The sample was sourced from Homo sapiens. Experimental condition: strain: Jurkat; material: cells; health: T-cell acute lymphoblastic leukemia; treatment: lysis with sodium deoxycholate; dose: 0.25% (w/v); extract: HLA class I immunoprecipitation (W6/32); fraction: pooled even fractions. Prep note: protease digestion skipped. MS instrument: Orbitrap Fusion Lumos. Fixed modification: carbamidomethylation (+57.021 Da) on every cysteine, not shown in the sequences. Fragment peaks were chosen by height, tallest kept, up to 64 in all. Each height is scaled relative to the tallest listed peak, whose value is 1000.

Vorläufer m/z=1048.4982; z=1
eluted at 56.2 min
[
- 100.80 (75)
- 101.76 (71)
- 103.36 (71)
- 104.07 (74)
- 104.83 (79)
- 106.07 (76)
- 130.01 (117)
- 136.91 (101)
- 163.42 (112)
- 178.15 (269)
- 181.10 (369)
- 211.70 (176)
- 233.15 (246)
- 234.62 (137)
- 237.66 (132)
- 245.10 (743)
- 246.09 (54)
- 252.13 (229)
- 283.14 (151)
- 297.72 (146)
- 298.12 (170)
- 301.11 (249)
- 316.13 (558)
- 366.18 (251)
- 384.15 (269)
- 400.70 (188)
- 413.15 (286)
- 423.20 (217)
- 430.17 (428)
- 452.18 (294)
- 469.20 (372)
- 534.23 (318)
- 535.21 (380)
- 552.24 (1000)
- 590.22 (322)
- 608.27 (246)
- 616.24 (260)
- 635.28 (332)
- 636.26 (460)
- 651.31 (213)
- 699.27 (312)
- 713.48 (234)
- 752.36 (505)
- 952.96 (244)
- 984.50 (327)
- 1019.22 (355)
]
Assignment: M(ox)PANGETVTL - high, 99%
PTMs: oxidation on M1; Formula: C43H73N11O17S; Monoisotopic mass: 1047.4907 Da; Precursor mass error: +0.3 ppm; Intensity explained: 51%; Bond coverage: 5 of 9; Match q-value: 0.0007; Protein's organism: Homo sapiens; Order not fixed by the main ion series: M1-P2, G5-E6, T7-V8, T9-L10
Explained peaks: 181.10 b2-CH4SO, 233.15 y2, 245.10 b2, 252.13 b3-CH4SO, 283.14 internal PAN, 301.11 internal NGE, 316.13 b3, 366.18 b4-CH4SO, 423.20 b5-CH4SO, 430.17 b4, 469.20 internal PANGE, 552.24 b6-CH4SO, 616.24 b6, 699.27 b7-H2O, 752.36 b8-CH4SO, 984.50 parent-CH4SO